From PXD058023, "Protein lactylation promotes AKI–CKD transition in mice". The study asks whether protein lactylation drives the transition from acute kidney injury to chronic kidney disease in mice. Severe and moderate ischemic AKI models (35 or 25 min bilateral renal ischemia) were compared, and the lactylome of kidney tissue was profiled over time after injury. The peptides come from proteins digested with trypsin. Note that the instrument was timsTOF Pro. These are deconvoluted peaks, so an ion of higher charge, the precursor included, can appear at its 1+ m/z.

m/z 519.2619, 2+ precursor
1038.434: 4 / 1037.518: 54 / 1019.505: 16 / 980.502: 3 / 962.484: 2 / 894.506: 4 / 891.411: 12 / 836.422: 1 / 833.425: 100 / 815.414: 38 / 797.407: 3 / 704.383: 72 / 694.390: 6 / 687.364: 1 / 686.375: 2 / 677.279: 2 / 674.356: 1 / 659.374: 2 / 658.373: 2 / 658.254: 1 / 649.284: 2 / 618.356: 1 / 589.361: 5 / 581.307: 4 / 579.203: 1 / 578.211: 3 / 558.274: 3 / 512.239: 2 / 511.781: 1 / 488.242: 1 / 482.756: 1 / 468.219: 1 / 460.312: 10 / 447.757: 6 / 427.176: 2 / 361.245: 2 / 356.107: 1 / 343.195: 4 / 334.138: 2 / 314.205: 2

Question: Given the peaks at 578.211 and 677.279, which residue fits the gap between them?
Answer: The separation is 99.068, consistent with valine (V) at residue mass 99.068.

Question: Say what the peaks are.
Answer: 314.205 [VK(hib) internal], 334.138 [b3], 361.245 [y2], 460.312 [y3], 558.274 [DEVK(hib) internal], 578.211 [b5], 589.361 [y4], 649.284 [a6], 677.279 [b6], 686.375 [y5-H2O], 687.364 [y5-NH3], 704.383 [y5], 815.414 [y6-H2O], 833.425 [y6], 891.411 [b7], 962.484 [y7-H2O], 980.502 [y7], 1037.518 [precursor]

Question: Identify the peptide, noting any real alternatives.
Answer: GFEDEVK(hib)K, probable

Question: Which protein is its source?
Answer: eIF5-mimic protein 2 (Bzw1, Q9CQC6), residues 127 to 134.

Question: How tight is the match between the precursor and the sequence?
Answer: The calculated m/z comes out at 519.2611, for an error of +1.5 ppm.

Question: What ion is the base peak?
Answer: The ion at m/z 833.425 is y6, corresponding to the last 6 residues (EDEVKK), charge 1+.